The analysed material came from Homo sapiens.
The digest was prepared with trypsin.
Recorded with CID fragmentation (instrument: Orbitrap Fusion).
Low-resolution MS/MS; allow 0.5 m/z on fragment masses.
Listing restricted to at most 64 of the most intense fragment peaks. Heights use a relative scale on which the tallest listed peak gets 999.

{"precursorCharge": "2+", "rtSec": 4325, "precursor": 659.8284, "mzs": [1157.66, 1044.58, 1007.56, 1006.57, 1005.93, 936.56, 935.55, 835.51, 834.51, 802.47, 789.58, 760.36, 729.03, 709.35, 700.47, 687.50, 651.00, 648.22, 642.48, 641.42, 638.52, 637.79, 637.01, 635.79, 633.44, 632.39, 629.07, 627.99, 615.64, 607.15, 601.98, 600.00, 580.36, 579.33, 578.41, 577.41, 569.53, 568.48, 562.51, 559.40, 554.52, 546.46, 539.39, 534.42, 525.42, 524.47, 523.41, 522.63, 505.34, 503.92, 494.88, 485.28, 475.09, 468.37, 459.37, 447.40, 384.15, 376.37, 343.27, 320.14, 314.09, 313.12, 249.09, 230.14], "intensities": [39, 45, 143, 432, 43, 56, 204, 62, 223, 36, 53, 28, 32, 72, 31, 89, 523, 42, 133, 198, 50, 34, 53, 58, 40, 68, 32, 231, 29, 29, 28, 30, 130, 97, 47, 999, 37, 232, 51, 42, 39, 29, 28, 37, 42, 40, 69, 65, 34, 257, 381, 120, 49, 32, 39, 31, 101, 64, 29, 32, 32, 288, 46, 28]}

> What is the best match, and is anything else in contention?
1. [+229.1629]-ISEQFTAM[+15.9949]F: 0.99

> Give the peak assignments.
651.00 precursor-H2O++
1006.57 b7
313.12 y2
834.51 b5
935.55 b6
1007.56 b7 isotope
485.28 y4
384.15 y3
687.50 b4
632.39 y5
835.51 b5 isotope
936.56 b6 isotope
559.40 b3
343.27 b1
760.36 y6